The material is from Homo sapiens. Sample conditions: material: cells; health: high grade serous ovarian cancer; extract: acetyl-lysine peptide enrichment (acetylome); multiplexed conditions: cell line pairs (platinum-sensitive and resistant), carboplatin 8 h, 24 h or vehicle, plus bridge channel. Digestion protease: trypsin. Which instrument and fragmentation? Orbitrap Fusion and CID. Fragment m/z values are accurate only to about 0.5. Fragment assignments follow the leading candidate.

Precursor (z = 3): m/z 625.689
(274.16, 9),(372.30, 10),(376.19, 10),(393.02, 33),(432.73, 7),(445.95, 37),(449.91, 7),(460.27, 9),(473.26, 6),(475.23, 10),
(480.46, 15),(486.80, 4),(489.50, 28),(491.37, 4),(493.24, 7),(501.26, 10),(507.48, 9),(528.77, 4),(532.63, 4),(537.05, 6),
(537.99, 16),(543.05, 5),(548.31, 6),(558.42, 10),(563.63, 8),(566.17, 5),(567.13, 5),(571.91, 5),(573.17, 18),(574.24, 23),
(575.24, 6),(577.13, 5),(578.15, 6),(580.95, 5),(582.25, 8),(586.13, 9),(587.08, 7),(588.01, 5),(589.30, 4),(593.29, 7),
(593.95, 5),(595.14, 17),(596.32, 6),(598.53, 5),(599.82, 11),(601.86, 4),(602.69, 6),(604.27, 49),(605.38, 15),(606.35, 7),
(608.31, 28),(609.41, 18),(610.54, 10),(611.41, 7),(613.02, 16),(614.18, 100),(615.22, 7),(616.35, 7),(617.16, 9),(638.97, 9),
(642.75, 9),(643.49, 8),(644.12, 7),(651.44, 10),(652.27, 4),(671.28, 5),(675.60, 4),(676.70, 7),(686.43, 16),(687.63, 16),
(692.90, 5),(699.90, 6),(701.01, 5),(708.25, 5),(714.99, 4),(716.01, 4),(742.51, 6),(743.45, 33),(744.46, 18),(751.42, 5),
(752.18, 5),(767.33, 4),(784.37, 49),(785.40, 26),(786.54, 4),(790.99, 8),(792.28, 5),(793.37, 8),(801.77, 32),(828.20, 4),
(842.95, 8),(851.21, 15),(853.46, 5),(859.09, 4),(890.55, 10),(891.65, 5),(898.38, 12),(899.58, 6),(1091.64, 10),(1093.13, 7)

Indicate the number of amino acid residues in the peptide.
The peptide has 14 residues.

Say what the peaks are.
  274.16 y2
  393.02 y6++
  445.95 b6++
  460.27 y3
  480.46 b7-H2O++
  489.50 b7++
  493.24 y8++
  573.17 b3
  574.24 y4
  575.24 y4 isotope
  595.14 y10++ or b9++
  651.44 b10++
  686.43 b4
  743.45 b5
  744.46 b5 isotope
  767.33 y6-NH3
  784.37 y6
  785.40 y6 isotope
  801.77 b12++
  851.21 b13++
  890.55 b6
  891.65 b6 isotope
  898.38 y7
  1091.64 b8

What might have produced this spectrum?
- (+229.16)-MIVLGFSNPINWVR - 99%

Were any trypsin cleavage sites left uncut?
None were missed.

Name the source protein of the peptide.
m-AAA protease-interacting protein 1, mitochondrial (MAIP1, Q8WWC4), residues 110 to 123.

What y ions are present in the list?
y2, y3, y4, y6, y7 and y8.

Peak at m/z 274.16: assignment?
Peak m/z 274.16 -> y2: the last 2 residues (VR), charge 1+.